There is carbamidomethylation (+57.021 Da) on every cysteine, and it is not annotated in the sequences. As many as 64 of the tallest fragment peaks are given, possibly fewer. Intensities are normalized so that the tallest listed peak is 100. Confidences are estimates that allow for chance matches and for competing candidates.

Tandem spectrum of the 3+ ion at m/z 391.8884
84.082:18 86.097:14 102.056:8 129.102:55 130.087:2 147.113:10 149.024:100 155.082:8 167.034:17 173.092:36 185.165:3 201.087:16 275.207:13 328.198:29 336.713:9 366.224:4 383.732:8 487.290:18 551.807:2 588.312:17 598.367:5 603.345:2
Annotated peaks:
- y1 +K, 147.11
- y2 +K, 275.21
- y6, 603.35
- y7++ +K, 366.22
- y9++ +LE, 487.29
- y10++ +E, 551.81
- b2 +AE, 201.09
- y1-H2O, 129.10
- y1-NH3, 130.09
- a2, 173.09
- Imm-K-NH3, 84.08
- Imm-L/I, 86.10
- Imm-E, 102.06
Call: AELEKAAADKK
ID confidence: 0.99
Runners-up: none in contention
Modified residues: none
Elemental formula: C50H88N14O18
Theoretical neutral mass: 1172.6401 Da
Share of listed intensity explained: 51%
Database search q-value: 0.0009
Protein match: Large ribosomal subunit protein bL9 (rplI, Q88DF1)
Order taken from the database: L3-E4, A6-D9

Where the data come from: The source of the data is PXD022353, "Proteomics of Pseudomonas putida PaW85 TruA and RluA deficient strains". Derived from Pseudomonas putida KT2440. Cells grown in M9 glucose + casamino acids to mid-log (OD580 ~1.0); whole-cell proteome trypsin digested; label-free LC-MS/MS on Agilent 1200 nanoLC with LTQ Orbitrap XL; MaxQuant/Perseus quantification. Conditions of this sample: strain: PaW85 (KT2440 isogenic); material: whole cells; genotype: wild type; medium: M9 glucose + casamino acids; time: mid-log phase. The protease used was trypsin. The instrument used was LTQ Orbitrap XL.